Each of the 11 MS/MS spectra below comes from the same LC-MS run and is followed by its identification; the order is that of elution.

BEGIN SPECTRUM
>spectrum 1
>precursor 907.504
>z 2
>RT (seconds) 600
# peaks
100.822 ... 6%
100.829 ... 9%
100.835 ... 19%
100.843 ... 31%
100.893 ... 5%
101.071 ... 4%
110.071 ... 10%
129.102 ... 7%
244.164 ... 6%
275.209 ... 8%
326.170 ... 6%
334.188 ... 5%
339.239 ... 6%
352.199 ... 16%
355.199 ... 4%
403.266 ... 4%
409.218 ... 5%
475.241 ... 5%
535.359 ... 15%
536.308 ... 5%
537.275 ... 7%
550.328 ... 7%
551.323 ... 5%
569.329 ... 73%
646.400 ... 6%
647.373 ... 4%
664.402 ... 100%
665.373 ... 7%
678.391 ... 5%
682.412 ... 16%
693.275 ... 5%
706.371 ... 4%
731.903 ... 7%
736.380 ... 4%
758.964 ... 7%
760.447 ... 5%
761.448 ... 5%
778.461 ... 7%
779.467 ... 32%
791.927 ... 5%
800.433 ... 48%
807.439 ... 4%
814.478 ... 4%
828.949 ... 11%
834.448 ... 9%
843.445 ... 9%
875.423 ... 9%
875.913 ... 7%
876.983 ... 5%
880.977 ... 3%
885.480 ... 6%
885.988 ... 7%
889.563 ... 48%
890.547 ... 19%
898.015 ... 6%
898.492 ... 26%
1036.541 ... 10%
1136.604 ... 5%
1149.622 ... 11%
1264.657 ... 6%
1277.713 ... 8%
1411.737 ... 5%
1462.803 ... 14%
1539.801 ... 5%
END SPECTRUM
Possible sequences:
1) TLHGQKLTQEQFQKK - 99%
Modifications: none; Calculated mass: 1812.9846 Da; Cleavages seen: 12 of 14; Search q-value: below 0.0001; From protein: PpiC-type peptidyl-prolyl cis-trans isomerase (Amuc_0167, B2ULW7)
Identified fragments:
101.07,imm. Q
110.07,imm. H
129.10,y(1)-18
275.21,y(2)
334.19,b(3)-18
352.20,b(3)
403.27,y(3)
409.22,b(4)
537.28,b(5)
550.33,y(4)
647.37,b(6)-18
665.37,b(6)
678.39,y(5)
706.37,b(12)^2
731.90,y(12)^2
760.45,b(7)-18
778.46,b(7)
791.93,y(13)-17^2
800.43,y(13)^2
807.44,y(6)
834.45,b(14)^2
898.49,prec-18^2
1036.54,y(8)
1136.60,b(10)
1149.62,y(9)
1264.66,b(11)
1277.71,y(10)
1411.74,b(12)
1462.80,y(12)
1539.80,b(13)

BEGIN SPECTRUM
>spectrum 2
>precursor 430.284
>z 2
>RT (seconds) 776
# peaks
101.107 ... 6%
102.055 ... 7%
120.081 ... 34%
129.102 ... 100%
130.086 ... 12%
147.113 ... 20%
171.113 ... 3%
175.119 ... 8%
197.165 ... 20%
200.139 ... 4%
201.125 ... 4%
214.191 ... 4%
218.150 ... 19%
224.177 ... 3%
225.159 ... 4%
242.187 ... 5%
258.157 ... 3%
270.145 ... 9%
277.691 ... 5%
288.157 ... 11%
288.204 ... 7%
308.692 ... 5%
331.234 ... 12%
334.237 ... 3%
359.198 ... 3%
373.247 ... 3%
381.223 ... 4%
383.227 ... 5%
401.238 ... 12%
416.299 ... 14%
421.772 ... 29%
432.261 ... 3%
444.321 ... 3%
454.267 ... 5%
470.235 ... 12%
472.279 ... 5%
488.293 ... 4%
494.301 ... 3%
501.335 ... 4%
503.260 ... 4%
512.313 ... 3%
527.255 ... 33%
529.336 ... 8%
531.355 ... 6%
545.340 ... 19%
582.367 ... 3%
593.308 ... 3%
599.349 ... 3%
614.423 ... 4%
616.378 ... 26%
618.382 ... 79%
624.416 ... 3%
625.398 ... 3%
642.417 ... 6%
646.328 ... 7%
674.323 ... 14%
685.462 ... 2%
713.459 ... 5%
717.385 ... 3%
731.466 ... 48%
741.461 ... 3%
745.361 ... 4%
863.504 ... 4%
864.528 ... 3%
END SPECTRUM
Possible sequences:
1) KISSILAK - 99%
Modifications: none; Calculated mass: 858.5539 Da; Cleavages seen: 7 of 7; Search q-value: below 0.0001; From protein: ParB-like partition protein (Amuc_0133, B2ULT3)
Identified fragments:
101.11,a(1)
129.10,y(1)-18
130.09,y(1)-17
147.11,y(1)
200.14,y(2)-18
201.13,y(2)-17
214.19,a(2)
218.15,y(2)
224.18,b(2)-18
225.16,b(2)-17
242.19,b(2)
270.15,int. ISS-18
288.16,int. ISS
331.23,y(3)
401.24,int. ISSI
421.77,prec-17^2
444.32,y(4)
512.31,b(5)-17
529.34,b(5)
531.36,y(5)
614.42,a(6)
618.38,y(6)
624.42,b(6)-18
625.40,b(6)-17
642.42,b(6)
685.46,a(7)
713.46,b(7)
731.47,y(7)
Probable co-eluting peptide: RTPDGFAEKIR [z=3] - y(1) 175.12, b(2) 258.16, y(2) 288.20, y(3) 416.30, b(4) 470.24, b(5) 527.26, y(4) 545.34, y(5) 616.38, b(6) 674.32, b(7) 745.36

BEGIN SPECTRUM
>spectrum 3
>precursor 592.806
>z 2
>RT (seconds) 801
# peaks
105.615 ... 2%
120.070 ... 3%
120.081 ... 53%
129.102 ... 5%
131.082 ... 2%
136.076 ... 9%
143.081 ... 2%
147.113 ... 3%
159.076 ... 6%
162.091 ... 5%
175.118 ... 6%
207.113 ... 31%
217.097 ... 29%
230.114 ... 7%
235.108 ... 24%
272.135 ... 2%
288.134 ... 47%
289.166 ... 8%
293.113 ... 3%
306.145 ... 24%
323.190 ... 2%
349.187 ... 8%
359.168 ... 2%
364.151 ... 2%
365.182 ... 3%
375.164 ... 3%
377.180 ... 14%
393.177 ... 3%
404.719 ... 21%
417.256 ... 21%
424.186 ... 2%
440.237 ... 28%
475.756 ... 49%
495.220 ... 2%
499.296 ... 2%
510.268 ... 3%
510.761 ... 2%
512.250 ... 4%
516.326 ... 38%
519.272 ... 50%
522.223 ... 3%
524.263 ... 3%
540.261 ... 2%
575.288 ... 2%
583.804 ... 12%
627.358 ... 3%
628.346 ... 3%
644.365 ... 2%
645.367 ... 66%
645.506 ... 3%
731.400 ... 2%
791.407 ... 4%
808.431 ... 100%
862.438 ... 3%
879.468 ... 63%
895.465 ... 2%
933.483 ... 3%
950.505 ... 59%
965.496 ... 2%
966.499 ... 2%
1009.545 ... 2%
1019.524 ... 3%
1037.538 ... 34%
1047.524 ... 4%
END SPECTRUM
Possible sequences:
1) FSAAYEVKNR - 99%
Modifications: none; Calculated mass: 1183.5986 Da; Cleavages seen: 8 of 9; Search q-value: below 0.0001; From protein: Uncharacterized protein (Amuc_0513, B2UNY1)
Identified fragments:
120.08,imm. F
131.08,int. SA-28
136.08,imm. Y
143.08,int. AA
159.08,int. SA
175.12,y(1)
207.11,a(2)
217.10,b(2)-18
230.11,int. SAA
235.11,b(2)
272.14,y(2)-17
288.13,b(3)-18
293.11,int. YE
306.15,b(3)
323.19,y(5)^2
349.19,a(4)
359.17,b(4)-18
364.15,int. AYE
377.18,b(4)
393.18,int. SAAY
404.72,y(6)^2
417.26,y(3)
440.24,y(7)^2
475.76,y(8)^2
499.30,y(4)-17
510.27,y(9)-18^2
510.76,y(9)-17^2
516.33,y(4)
519.27,y(9)^2
583.80,prec-18^2
627.36,y(5)-18
628.35,y(5)-17
645.37,y(5)
791.41,y(6)-17
808.43,y(6)
862.44,y(7)-17
879.47,y(7)
933.48,y(8)-17
950.51,y(8)
1019.52,y(9)-18
1037.54,y(9)

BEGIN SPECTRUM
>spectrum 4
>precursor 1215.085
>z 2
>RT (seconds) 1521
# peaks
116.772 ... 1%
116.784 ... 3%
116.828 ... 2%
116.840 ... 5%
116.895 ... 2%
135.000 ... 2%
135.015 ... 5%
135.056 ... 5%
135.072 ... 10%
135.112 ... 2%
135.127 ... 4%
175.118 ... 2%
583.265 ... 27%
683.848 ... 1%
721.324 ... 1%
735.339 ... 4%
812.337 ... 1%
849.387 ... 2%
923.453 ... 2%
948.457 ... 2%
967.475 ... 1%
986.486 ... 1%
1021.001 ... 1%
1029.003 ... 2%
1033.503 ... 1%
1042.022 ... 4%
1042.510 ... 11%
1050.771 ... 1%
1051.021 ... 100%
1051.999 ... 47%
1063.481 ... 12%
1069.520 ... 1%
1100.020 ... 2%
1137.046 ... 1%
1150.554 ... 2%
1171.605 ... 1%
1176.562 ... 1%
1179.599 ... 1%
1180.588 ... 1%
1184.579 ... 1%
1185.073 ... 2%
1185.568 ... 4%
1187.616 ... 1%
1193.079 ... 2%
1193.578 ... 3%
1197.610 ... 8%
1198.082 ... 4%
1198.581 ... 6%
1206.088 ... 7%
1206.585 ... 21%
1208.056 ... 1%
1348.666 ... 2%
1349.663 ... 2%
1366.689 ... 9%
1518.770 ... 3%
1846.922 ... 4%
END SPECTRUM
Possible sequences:
1) AAADPASHQVDIALTRNDGTCFR - 90%
Modifications: none; Calculated mass: 2428.1554 Da; Cleavages seen: 10 of 22; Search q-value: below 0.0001; From protein: ROK family protein (Amuc_0590, B2UPF0)
Identified fragments:
175.12,y(1)
583.27,y(5)
683.85,y(12)^2
721.32,b(8)
812.34,y(7)
849.39,b(9)
923.45,y(16)^2
948.46,b(10)
1042.02,y(19)-18^2
1042.51,y(19)-17^2
1051.02,y(19)^2
1063.48,b(11)
1100.02,y(20)-17^2
1176.56,b(12)
1206.09,prec-18^2
1206.59,prec-17^2
1348.67,y(12)-18
1349.66,y(12)-17
1366.69,y(12)
1846.92,b(18)

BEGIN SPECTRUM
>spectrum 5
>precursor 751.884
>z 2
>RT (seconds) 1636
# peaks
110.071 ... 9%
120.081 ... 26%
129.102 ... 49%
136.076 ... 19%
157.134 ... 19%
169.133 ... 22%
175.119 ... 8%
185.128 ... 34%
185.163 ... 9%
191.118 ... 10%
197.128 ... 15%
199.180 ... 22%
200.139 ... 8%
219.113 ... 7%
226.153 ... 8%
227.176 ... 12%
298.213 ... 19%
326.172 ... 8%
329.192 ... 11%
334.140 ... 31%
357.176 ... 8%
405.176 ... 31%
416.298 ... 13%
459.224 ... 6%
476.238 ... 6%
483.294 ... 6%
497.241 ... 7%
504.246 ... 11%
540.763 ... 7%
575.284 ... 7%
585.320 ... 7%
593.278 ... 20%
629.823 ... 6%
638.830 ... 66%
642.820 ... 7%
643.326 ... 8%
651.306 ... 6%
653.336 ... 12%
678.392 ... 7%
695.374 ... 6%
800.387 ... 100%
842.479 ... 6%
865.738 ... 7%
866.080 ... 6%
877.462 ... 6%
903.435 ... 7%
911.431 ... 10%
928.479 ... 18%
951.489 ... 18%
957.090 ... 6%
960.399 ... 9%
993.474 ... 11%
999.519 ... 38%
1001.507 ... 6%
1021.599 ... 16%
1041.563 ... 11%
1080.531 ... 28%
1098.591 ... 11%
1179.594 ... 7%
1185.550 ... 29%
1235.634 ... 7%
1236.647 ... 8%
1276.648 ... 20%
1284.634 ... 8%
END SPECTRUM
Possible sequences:
1) AFDAVAKPGWMPGR - 99%
Modifications: none; Calculated mass: 1501.7500 Da; Cleavages seen: 8 of 13; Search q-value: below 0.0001; From protein: Small ribosomal subunit biogenesis GTPase RsgA (rsgA, B2UNU0)
Identified fragments:
120.08,imm. F
175.12,y(1)
191.12,a(2)
219.11,b(2)
329.19,y(3)
334.14,b(3)
357.18,int. DAVA
405.18,b(4)
504.25,b(5)
575.28,b(6)
585.32,y(11)^2
800.39,y(7)
928.48,y(8)
999.52,y(9)
1098.59,y(10)
Probable co-eluting peptide: ILPVEGTDFDLRK [z=2] - b(2) 227.18, y(3) 416.30, y(5) 678.39, y(8) 951.49, y(9) 1080.53, y(10) 1179.59, y(11) 1276.65

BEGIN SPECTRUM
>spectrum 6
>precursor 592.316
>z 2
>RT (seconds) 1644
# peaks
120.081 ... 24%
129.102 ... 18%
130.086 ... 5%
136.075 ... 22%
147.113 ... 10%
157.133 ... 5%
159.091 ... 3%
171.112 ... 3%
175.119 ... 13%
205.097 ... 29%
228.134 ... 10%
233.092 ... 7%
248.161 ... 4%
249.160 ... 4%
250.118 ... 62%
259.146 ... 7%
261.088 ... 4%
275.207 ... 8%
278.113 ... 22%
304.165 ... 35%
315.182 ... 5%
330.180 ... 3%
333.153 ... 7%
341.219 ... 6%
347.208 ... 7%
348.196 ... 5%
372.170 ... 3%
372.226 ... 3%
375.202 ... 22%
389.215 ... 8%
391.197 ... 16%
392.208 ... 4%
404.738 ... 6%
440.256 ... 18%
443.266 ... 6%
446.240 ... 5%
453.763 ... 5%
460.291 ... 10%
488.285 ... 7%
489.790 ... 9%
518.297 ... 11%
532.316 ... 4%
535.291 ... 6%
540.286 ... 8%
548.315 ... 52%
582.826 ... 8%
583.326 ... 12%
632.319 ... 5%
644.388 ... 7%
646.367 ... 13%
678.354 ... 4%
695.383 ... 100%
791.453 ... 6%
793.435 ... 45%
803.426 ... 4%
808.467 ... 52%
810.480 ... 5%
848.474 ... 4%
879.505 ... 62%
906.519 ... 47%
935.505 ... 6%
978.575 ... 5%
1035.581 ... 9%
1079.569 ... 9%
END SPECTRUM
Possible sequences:
1) NYLFNAWKK - 99%
Modifications: none; Calculated mass: 1182.6186 Da; Cleavages seen: 6 of 8; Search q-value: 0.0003; From protein: Histidine--tRNA ligase (Amuc_1397, B2UKU8)
Identified fragments:
120.08,imm. F
129.10,y(1)-18
130.09,y(1)-17
136.08,imm. Y
147.11,y(1)
159.09,imm. W
250.12,a(2)
261.09,b(2)-17
275.21,y(2)
278.11,b(2)
333.15,int. FNA
375.20,int. LFN
391.20,b(3)
446.24,int. LFNA
453.76,y(7)^2
535.29,y(8)^2
646.37,y(5)
793.44,y(6)
906.52,y(7)
Probable co-eluting peptide: RFGVALFGSTK [z=2] - y(2) 248.16, b(6) 644.39, b(7) 791.45, b(8) 848.47, b(9) 935.51

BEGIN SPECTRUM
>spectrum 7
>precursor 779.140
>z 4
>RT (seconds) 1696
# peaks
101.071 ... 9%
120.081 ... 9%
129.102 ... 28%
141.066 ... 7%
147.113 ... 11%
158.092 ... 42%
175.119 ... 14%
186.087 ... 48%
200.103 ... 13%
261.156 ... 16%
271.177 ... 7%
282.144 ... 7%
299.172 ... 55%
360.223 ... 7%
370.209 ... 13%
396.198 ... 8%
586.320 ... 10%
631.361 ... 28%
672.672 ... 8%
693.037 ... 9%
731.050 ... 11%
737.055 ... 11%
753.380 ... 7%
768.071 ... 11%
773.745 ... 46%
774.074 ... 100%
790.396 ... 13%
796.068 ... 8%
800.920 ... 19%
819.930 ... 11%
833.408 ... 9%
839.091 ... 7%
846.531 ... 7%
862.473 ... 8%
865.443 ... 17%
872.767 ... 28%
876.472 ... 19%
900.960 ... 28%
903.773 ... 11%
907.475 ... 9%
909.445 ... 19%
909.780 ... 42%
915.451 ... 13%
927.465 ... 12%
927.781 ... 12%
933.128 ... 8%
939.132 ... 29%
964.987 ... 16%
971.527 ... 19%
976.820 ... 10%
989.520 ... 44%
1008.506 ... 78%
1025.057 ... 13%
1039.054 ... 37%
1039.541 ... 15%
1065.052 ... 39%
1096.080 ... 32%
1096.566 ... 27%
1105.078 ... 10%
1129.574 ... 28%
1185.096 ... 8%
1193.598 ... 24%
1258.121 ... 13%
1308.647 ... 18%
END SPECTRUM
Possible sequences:
1) NALAQTEQEISQAESHDARVNYNLQKR - 99%
Modifications: none; Calculated mass: 3112.5286 Da; Cleavages seen: 15 of 26; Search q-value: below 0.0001; From protein: Lipoprotein (Amuc_1486, B2UL35)
Identified fragments:
101.07,imm. Q
158.09,a(2)
175.12,y(1)
186.09,b(2)
200.10,int. AQ
271.18,a(3)
282.14,b(3)-17
299.17,b(3)
370.21,b(4)
631.36,y(10)^2
672.67,y(17)^3
753.38,y(19)^3
796.07,y(20)^3
800.92,y(13)^2
865.44,y(14)^2
872.77,y(22)^3
900.96,y(15)^2
915.45,y(23)^3
939.13,y(24)^3
964.99,y(16)^2
976.82,y(25)^3
1008.51,y(17)^2
1065.05,y(18)^2
1129.57,y(19)^2
1185.10,y(20)-17^2
1193.60,y(20)^2
1258.12,y(21)^2
1308.65,y(22)^2

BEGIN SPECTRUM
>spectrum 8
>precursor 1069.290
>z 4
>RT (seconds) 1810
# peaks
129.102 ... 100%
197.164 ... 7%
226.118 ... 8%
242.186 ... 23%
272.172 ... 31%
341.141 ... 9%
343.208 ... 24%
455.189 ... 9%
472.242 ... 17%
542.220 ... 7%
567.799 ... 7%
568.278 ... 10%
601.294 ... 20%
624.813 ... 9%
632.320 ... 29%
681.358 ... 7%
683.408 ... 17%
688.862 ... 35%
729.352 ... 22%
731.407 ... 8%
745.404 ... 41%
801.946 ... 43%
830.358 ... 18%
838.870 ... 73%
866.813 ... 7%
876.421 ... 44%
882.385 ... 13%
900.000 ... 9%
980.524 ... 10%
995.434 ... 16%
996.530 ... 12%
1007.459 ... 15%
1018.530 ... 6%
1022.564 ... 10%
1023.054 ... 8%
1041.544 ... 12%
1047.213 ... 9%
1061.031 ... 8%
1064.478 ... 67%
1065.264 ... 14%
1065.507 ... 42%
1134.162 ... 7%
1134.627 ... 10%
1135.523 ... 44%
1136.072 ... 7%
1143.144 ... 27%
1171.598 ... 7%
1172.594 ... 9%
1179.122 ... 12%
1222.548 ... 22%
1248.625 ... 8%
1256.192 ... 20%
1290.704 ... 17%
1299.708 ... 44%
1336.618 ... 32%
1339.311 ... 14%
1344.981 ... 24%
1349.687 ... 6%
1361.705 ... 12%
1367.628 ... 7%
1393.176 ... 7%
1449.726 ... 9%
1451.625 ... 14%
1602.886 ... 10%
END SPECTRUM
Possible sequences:
1) KLPSGVTQEGHEIILPVKISGTPESPQDNSAGMFQEEAPR - 99%
Modifications: none; Calculated mass: 4273.1325 Da; Cleavages seen: 21 of 39; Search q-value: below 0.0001; From protein: AsmA-like C-terminal domain-containing protein (Amuc_1639, B2UM15)
Identified fragments:
226.12,int. PQ
242.19,b(2)
272.17,y(2)
343.21,y(3)
455.19,int. PQDN
542.22,int. PQDNS
567.80,b(11)^2
601.29,y(5)
632.32,b(12)^2
683.41,b(7)
688.86,b(13)^2
729.35,y(6)
745.40,b(14)^2
801.95,b(15)^2
830.36,y(15)-17^2
838.87,y(15)^2
866.81,b(25)^3
876.42,y(7)
882.39,y(16)^2
900.00,b(17)^2
995.43,y(18)^2
1007.46,y(8)
1047.21,b(30)^3
1064.48,y(9)
1134.63,b(22)-17^2
1135.52,y(10)
1143.14,b(22)^2
1222.55,y(11)
1256.19,b(24)^2
1290.70,b(25)-18^2
1299.71,b(25)^2
1344.98,y(38)^3
1393.18,y(26)^2
1449.73,y(27)^2
1451.63,y(13)
1602.89,b(15)

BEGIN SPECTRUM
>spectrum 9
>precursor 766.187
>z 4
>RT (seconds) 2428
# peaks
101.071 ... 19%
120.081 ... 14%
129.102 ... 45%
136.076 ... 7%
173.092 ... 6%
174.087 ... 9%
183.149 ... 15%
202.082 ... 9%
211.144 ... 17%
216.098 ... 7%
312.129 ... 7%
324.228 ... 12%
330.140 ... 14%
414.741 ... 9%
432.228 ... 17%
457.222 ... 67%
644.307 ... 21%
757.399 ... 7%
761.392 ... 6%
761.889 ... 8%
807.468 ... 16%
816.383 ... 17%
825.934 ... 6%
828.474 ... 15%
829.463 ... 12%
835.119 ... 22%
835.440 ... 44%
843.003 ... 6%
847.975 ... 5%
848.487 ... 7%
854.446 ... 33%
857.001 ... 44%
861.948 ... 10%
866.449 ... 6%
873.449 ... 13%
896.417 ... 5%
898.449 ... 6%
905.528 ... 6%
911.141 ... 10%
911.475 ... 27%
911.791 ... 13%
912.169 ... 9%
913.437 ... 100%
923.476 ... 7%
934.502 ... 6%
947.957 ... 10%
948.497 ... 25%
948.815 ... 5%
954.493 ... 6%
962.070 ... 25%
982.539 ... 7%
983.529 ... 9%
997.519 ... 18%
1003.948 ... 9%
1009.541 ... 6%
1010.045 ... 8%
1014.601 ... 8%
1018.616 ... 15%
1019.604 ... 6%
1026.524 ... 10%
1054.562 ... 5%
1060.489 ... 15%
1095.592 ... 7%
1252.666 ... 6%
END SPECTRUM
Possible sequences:
1) KIVGLEGFGIKITEQVPLIIPPNEQNSK - 90%
Modifications: none; Calculated mass: 3060.7223 Da; Cleavages seen: 8 of 27; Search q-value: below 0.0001; From protein: Riboflavin biosynthesis protein RibBA (ribBA, B2UNE8)
Identified fragments:
101.07,imm. Q
120.08,imm. F
129.10,y(1)-18
324.23,b(3)-17
457.22,y(8)^2
807.47,b(15)^2
816.38,y(7)
848.49,b(16)-17^2
857.00,b(16)^2
896.42,y(8)-17
905.53,b(17)^2
913.44,y(8)
962.07,b(18)^2
1014.60,b(10)
1018.62,b(19)^2
1026.52,y(9)
Probable co-eluting peptide: NSQIDPAGMKEFMKGISMLKPIPDGPMK [z=4] - b(2) 202.08, b(3) 330.14, y(4) 432.23, y(6) 644.31, y(8) 854.45, y(9) 982.54

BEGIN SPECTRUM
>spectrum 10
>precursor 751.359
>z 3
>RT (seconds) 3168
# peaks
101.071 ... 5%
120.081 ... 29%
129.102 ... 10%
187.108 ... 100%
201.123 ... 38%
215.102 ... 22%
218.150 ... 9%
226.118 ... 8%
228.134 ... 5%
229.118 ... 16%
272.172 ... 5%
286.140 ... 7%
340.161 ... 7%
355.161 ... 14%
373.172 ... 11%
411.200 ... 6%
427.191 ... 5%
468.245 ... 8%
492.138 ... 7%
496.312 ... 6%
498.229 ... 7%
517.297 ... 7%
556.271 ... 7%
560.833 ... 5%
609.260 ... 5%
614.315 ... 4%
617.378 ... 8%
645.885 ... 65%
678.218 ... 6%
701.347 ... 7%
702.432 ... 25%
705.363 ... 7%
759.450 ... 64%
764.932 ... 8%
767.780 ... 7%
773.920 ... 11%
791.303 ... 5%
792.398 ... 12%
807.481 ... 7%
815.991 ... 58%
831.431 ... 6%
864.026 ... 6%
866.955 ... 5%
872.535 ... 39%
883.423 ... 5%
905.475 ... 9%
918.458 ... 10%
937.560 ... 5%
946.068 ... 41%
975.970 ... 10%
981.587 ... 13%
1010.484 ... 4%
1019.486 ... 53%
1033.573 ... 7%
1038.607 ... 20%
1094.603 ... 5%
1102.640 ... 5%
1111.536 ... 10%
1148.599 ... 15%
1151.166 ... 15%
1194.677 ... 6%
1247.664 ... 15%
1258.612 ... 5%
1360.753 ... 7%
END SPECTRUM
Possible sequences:
1) DVSDCADWLVDKLSGMGLEAK - 99%
Modifications: none; Calculated mass: 2251.0501 Da; Cleavages seen: 15 of 20; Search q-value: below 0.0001; From protein: Peptidase M20 (Amuc_1759, B2UMM1)
Identified fragments:
129.10,y(1)-18
187.11,a(2)
201.12,y(2)-17
215.10,b(2)
218.15,y(2)
517.30,y(5)
705.36,y(7)
773.92,y(14)^2
792.40,y(8)
831.43,y(15)^2
866.96,y(16)^2
905.48,y(9)
918.46,y(17)^2
975.97,y(18)^2
1010.48,y(19)-18^2
1019.49,y(19)^2
1033.57,y(10)
1148.60,y(11)
1247.66,y(12)
1360.75,y(13)
Probable co-eluting peptide: DLGSIQSPQNAFLLNLGLETLHLRVPR [z=4] - b(2) 229.12, y(2) 272.17, b(3) 286.14, b(4) 373.17, b(6) 614.32, b(7) 701.35, b(11) 1111.54, b(12) 1258.61

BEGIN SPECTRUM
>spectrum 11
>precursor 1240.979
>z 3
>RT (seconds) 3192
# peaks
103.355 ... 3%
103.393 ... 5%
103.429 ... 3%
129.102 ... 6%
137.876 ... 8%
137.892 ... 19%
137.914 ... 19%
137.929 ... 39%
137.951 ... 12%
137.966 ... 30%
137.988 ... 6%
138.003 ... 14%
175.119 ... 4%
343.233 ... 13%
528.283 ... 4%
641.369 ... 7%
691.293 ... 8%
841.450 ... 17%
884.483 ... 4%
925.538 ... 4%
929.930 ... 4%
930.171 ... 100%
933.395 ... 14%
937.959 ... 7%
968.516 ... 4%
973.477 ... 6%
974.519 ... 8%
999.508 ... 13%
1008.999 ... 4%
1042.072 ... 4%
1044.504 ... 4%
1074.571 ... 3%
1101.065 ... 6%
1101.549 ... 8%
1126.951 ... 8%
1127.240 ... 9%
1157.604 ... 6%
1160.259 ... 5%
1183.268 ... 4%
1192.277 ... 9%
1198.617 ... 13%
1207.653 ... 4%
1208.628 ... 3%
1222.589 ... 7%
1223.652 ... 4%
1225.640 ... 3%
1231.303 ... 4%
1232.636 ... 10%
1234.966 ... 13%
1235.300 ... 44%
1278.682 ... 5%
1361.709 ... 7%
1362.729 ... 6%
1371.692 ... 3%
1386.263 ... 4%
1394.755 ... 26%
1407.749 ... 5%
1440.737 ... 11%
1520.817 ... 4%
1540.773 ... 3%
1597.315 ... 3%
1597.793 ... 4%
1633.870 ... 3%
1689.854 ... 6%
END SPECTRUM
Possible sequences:
1) LGVRESLEDQTMNMAKAAAALIEANIRHASGEPVK - 90%
Modifications: none; Calculated mass: 3719.9087 Da; Cleavages seen: 11 of 34; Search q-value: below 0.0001; From protein: L-fucose isomerase (fucI, B2UN39)
Identified fragments:
129.10,y(1)-18
343.23,y(3)
884.48,b(8)
937.96,b(17)^2
973.48,b(18)^2
999.51,b(9)
1009.00,b(19)^2
1044.50,b(20)^2
1101.07,b(21)^2
1157.60,b(22)^2
1207.65,y(11)
1234.97,prec-18^3
1235.30,prec-17^3
1278.68,y(12)
1361.71,y(26)^2
1407.75,y(13)
1440.74,b(27)-17^2
1520.82,y(14)
1689.85,b(32)^2

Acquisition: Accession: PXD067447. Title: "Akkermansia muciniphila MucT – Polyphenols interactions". Sample: Akkermansia muciniphila ATCC BAA-835. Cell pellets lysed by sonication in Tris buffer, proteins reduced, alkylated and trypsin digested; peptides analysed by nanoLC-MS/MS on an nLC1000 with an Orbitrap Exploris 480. Conditions of this sample: strain: MucT (ATCC BAA-835); material: cells; medium: basal medium; treatment: vehicle control; time: 21 h. Proteins were proteolysed with trypsin. Data were collected with HCD fragmentation on Orbitrap Exploris 480.